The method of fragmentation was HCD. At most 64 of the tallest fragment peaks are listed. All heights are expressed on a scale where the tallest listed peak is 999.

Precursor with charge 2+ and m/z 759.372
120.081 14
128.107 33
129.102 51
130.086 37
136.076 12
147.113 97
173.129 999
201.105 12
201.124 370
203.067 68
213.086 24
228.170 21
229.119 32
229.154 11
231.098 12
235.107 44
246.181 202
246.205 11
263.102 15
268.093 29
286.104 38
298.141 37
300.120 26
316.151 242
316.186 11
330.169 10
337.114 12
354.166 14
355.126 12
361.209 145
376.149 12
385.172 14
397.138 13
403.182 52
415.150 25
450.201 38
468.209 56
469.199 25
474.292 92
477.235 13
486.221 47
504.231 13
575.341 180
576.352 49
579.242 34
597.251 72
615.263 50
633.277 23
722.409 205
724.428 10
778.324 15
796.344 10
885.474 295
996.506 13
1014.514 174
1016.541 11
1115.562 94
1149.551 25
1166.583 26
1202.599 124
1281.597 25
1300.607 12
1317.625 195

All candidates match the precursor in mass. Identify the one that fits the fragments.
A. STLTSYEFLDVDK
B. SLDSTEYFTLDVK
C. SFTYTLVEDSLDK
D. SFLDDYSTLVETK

B; SLDSTEYFTLDVK.

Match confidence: confident, 99%
Fragment annotation: 173.129 -> a2; 201.124 -> b2; 885.474 -> y7; 316.151 -> b3; 722.409 -> y6; 246.181 -> y2; 1317.625 -> y11; 575.341 -> y5; 1014.514 -> y8; 361.209 -> y3; 1202.599 -> y10; 147.113 -> y1; 1115.562 -> y9; 474.292 -> y4; 203.067 -> DS internal; 403.182 -> b4; 129.102 -> y1-H2O; 615.263 -> b6-H2O; 486.221 -> b5-H2O; 298.141 -> b3-H2O; 130.086 -> y1-NH3; 229.119 -> LD internal; 213.086 -> TE-H2O internal; 633.277 -> b6; 228.170 -> y2-H2O; 778.324 -> b7-H2O; 120.081 -> immonium F; 385.172 -> b4-H2O; 996.506 -> y8-H2O; 504.231 -> b5; 477.235 -> FTLD internal; 136.076 -> immonium Y; 1300.607 -> y11-NH3; 231.098 -> TE internal; 229.154 -> y2-NH3; 796.344 -> b7; 330.169 -> TLD internal